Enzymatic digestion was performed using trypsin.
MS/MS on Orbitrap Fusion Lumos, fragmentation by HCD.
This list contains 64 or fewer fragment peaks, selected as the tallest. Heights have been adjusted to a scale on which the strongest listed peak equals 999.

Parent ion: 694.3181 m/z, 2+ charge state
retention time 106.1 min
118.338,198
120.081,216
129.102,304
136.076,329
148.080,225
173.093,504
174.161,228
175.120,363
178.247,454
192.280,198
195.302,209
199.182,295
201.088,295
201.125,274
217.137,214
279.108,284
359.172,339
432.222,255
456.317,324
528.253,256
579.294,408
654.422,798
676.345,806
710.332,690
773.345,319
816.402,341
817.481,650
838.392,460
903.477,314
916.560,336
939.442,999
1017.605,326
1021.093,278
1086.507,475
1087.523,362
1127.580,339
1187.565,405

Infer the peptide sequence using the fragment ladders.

Precursor: m/z 694.3181; charge: 2+; neutral mass: 1386.622 Da.

y ions, from the C-terminus, starting at water plus a proton (19.018):
y1 175.120: +156.102 = R
y3 432.222: +257.102 = a gap, perhaps A + W, or C(+57.02) + P, or E + Q
y4 579.294: +147.072 = F
y5 710.332: +131.038 = M
y6 838.392: +128.060 = Q
y7 939.442: +101.050 = T
y8 1086.507: +147.065 = F
y9 1187.565: +101.058 = T
From the last y ion up to MH+: 200.06 = a gap, perhaps A + E

From these steps alone: [200.06 Da]TFTQMF[257.102 Da]R.

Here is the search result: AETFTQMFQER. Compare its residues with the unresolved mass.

200.06: AE, 200.080 by calculation
257.102: QE, 257.101 by calculation
Calculated mass 1386.624 Da; observed 1386.622 Da.

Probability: 0.99
What each peak is: 175.120 (y1+); 432.222 (y3+); 579.294 (y4+); 710.332 (y5+); 838.392 (y6+); 939.442 (y7+); 1086.507 (y8+); 1187.565 (y9+); 201.088 (b2+); 173.093 (a2+); 120.081 (imm F)